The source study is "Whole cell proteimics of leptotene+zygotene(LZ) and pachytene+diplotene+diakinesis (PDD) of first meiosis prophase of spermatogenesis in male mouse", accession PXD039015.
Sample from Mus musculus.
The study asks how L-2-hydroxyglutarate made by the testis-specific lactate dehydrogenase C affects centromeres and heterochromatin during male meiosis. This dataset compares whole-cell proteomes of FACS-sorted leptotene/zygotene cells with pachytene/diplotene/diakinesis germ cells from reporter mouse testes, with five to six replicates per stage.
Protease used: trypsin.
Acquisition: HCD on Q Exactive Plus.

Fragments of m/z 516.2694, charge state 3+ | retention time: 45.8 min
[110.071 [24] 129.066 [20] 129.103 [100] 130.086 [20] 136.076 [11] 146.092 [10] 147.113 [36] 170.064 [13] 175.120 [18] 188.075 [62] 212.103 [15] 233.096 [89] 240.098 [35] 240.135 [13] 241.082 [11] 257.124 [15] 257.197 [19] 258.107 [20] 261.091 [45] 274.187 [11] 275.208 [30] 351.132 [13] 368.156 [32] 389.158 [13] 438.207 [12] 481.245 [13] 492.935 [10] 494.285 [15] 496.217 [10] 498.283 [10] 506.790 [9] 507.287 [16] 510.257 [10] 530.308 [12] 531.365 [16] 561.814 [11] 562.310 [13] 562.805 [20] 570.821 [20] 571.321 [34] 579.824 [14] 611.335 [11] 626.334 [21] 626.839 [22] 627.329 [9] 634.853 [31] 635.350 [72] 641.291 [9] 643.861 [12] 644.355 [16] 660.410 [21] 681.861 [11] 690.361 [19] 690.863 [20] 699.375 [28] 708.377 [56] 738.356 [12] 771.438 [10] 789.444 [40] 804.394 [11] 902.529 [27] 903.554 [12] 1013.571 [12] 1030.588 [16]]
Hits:
  MEQQQLEEQKKK (prob. 99%)
Elemental formula: C64H111N19O23S
Calculated mass: 1545.7821 Da
Precursor mass error: +2.8 ppm
Explained intensity: 60%
Protein: Lymphocyte-specific helicase (Hells, Q60848)
Protein positions: 70-81
Protein's organism: Mus musculus
Observed mass: 1545.786 Da
Residues whose order the peaks leave open: Q9-K10
Identified fragments: y1-H2O = 129.103 | y1-NH3 = 130.086 | y1 = 147.113 | a2 = 233.096 | int EQ-H2O = 240.098 | int QQ = 257.124 | y2-H2O = 257.197 | int EQ = 258.107 | b2 = 261.091 | y2 = 275.208 | y8-H2O++ = 506.790 | y8-NH3++ = 507.287 | precursor-H2O+++ = 510.257 | y4 = 531.365 | y9-H2O++ = 570.821 | y9-NH3++ = 571.321 | y9++ = 579.824 | y10-H2O++ = 634.853 | y10-NH3++ = 635.350 | y10++ = 643.861 | y5 = 660.410 | y11-H2O++ = 699.375 | y11++ = 708.377 | y6-H2O = 771.438 | y6 = 789.444 | y7 = 902.529 | y8-NH3 = 1013.571 | y8 = 1030.588